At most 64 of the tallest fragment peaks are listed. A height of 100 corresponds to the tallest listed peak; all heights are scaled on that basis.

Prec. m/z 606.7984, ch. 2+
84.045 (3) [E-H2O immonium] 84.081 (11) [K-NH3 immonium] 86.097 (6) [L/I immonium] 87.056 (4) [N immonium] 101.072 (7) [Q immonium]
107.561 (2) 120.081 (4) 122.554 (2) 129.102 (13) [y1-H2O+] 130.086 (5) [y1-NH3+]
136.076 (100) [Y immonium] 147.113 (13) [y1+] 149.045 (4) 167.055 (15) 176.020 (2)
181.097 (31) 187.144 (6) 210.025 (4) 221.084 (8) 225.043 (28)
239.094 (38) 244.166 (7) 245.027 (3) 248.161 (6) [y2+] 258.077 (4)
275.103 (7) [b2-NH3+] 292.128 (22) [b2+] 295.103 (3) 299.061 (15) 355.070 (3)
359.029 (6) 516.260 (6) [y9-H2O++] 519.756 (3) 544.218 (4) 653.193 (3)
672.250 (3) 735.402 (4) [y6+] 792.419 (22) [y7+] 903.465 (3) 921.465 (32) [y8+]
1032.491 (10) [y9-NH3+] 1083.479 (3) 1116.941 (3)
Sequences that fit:
1) YQEGPNYITK	high, 99%
PTMs: none
Molecular formula: C55H81N13O18
Precursor error: -0.0 ppm
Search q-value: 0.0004
Order taken from the database: Y1-Q2, P5-I8

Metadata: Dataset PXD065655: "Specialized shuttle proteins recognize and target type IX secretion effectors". The sample under study is from Flavobacterium johnsoniae. Conditions of this sample: strain: CJ1827 (streptomycin-resistant derivative of ATCC 17061); material: cell lysate; medium: Casitone Yeast Extract (CYE); extract: anti-GFP co-immunoprecipitation after DSSO cross-linking. Enzyme used for proteolysis: trypsin. For these measurements the instrument was Q Exactive Plus. Note that fragments of known charge are reported as if singly charged.